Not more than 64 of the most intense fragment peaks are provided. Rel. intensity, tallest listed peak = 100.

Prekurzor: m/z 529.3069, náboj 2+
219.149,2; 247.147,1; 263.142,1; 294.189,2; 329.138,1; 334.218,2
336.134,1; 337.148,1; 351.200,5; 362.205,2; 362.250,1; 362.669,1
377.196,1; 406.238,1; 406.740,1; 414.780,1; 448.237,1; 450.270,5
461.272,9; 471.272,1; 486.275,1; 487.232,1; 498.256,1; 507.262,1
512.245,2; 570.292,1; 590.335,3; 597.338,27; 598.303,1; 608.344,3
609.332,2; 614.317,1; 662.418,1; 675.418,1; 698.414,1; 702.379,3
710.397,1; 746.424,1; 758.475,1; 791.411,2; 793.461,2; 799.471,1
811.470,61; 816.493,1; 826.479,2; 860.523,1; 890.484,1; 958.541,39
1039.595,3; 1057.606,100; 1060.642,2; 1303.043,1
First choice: VFK(hib)FVGFK 90%
Modified residues: hydroxyisobutyrylation on K3
Cleavages seen: 5 of 7
Protein match: A-kinase anchor protein 12 (Akap12, Q9WTQ5)
Protein positions: 157-164
Taxon: Mus musculus
Order not shown by the fragments: G6-K8
Matched peaks:
mz,ion
219.15,a2+
247.15,b2+
351.20,y3+
362.21,int FK(hib)
406.24,y6++
450.27,y4+
461.27,b3+
590.34,b4-H2O+
597.34,y5+
608.34,b4+
746.42,b6-H2O+
811.47,y6+
958.54,y7+
1057.61,precursor+

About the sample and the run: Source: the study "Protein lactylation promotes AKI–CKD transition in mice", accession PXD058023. Sample source (organism): Mus musculus. Conditions of this sample: material: kidney. The digest was prepared with trypsin. The experiment used timsTOF Pro as its mass spectrometer. Multiply charged fragments may be listed at their singly charged m/z, since the data were charge-deconvoluted.